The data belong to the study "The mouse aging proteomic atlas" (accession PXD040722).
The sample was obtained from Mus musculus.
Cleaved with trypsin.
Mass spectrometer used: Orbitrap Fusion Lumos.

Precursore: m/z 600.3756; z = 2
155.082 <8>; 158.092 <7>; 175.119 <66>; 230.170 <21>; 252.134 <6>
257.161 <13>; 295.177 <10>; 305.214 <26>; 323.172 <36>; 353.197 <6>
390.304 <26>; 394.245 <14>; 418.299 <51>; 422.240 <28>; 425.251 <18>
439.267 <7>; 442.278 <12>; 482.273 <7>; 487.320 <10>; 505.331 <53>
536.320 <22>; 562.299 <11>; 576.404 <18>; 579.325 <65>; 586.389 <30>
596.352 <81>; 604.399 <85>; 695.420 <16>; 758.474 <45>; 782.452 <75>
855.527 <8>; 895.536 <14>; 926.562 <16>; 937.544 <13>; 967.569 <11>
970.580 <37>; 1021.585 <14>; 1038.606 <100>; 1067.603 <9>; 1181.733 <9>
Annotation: 175.119 is y1 +R | 442.278 is y4 +PAV | 596.352 is y6 +PG | 695.420 is y7 +V | 782.452 is y8 +S | 418.299 is b1 +(tmtpro)-I | 505.331 is b2 +S | 604.399 is b3 +V | 758.474 is b5 +PG | 855.527 is b6 +P | 926.562 is b7 +A | 158.092 is y1-NH3 | 257.161 is y2-NH3 | 425.251 is y4-NH3 | 482.273 is y5-NH3 | 579.325 is y6-NH3 | 487.320 is b2-H2O | 586.389 is b3-H2O | 390.304 is a1 | 576.404 is a3 | 155.082 is PG internal | 252.134 is PGP internal | 323.172 is PGPA internal | 422.240 is PGPAV internal | 305.214 is cleaved tag
Candidates, best first:
  (tmtpro)-ISVPGPAVR: 0.99
Modified residues: a TMTpro tag on the N-terminus | Theoretical neutral mass: 1198.7358 Da | Source protein: Succinyl-CoA:glutarate CoA-transferase (Sugct, Q7TNE1) | Protein positions: 379-387 | Organism: Mus musculus | Observed mass: 1198.737 Da | Order not fixed by the main ion series: P4-G5